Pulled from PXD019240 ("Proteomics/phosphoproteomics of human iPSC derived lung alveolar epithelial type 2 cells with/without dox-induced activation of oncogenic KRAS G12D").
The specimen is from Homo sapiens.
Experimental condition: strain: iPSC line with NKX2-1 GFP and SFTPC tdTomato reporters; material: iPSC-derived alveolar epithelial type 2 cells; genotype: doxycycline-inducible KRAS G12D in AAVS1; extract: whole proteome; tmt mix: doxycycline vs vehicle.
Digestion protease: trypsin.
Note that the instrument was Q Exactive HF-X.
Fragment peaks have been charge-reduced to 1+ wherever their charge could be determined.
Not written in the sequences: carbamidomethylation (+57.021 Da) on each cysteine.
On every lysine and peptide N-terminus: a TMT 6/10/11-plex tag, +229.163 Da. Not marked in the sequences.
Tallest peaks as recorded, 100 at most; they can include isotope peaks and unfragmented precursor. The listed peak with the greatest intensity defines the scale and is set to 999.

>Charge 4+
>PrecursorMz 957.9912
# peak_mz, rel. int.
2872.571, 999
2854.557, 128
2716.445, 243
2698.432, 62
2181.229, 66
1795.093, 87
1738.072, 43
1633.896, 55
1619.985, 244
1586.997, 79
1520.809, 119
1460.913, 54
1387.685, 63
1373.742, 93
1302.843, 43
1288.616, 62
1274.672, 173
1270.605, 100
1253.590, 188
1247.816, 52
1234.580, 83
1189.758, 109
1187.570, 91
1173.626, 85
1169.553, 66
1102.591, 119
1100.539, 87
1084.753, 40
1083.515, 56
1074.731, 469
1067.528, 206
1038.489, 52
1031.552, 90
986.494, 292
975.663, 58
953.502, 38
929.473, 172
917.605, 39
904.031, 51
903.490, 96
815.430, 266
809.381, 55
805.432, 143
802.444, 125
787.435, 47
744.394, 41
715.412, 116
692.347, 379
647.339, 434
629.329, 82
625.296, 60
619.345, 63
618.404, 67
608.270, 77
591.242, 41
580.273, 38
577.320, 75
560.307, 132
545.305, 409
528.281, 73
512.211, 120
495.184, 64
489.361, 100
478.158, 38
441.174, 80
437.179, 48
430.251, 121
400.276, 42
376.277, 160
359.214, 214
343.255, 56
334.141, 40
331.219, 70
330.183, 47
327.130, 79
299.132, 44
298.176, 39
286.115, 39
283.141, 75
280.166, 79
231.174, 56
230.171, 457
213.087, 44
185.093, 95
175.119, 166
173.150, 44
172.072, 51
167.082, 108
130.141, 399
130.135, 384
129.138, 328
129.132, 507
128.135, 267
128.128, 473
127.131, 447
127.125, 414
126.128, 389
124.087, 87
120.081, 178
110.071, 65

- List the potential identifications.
  LGCSPANGNSTVPSLPDNNALFVTAAQTSGLPSSVR [confident]

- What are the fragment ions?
  175.12 is y1+, 545.31 is y5+, 715.41 is y7+, 802.44 is y8+, 903.49 is y9+, 1031.55 is y10+, 1102.59 is y11+, 1173.63 is y12+, 1274.67 is y13+, 1373.74 is y14+, 1520.81 is y15+, 1633.90 is y16+, 343.26 is b1+, 400.28 is b2+, 560.31 is b3+, 647.34 is b4+, 744.39 is b5+, 815.43 is b6+, 929.47 is b7+, 986.49 is b8+, 1100.54 is b9+, 1187.57 is b10+, 1288.62 is b11+, 1387.69 is b12+, 528.28 is y5-NH3+, 629.33 is b4-H2O+, 1083.52 is b9-NH3+, 1169.55 is b10-H2O+, 1270.61 is b11-H2O+, 619.35 is a4+, 787.44 is a6+, 280.17 is int(TVP-H2O), 283.14 is int(PAN), 286.12 is int(NGN), 298.18 is int(TVP), 327.13 is int(PDN), 441.17 is int(PDNN), 512.21 is int(PDNNA), 625.30 is int(PDNNAL), 120.08 is imm. F, 230.17 is cleaved tag, 126.13 is reporter ion, 127.13 is reporter ion, 127.13 is reporter ion, 128.13 is reporter ion, 128.14 is reporter ion, 129.13 is reporter ion, 129.14 is reporter ion, 130.14 is reporter ion, 130.14 is reporter ion, 231.17 is cleaved tag 13C

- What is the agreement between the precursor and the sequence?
  By calculation the m/z is 957.9902, which means an error of +1.1 ppm.

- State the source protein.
  Diphosphoinositol polyphosphate phosphohydrolase 2 (NUDT4, Q9NZJ9), residues 145 to 180; the same sequence is also encoded elsewhere (other genes: 1).